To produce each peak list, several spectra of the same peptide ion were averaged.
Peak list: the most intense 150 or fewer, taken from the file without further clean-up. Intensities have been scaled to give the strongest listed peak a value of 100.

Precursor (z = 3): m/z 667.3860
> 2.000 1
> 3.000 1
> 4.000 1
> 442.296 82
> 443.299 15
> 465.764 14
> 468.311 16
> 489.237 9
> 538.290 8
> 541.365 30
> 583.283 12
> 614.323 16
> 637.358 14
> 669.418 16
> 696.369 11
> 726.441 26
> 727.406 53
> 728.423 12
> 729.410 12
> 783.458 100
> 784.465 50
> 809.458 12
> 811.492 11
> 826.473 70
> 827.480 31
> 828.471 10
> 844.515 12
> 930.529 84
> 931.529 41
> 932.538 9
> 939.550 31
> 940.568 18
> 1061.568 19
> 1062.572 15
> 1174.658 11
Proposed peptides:
- ILLQMGAVLMFGGQVPVVK	very high, 99%
Molecular formula: C93H158N22O22S2; Calculated monoisotopic mass: 1999.1362 Da; Matched intensity: 88%; Stretches of unproven order: I1-Q4, M5-A7, P16-K19
Fragment ions: y4 = 442.296, y4 13C = 443.299, y9++ = 465.764, b4 = 468.311, y5 = 541.365, y12++ = 637.358, y6 = 669.418, y7 = 726.441, b7 = 727.406, y8 = 783.458, y8 13C = 784.465, b8-NH3 = 809.458, b8 = 826.473, b8 13C = 827.480, b8 13C2 = 828.471, y9 = 930.529, y9 13C = 931.529, y9 13C2 = 932.538, b9 = 939.550, b9 13C = 940.568, y10 = 1061.568, y10 13C = 1062.572, y11 = 1174.658

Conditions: The sample under study is from Zea mays. Fragmentation = CID.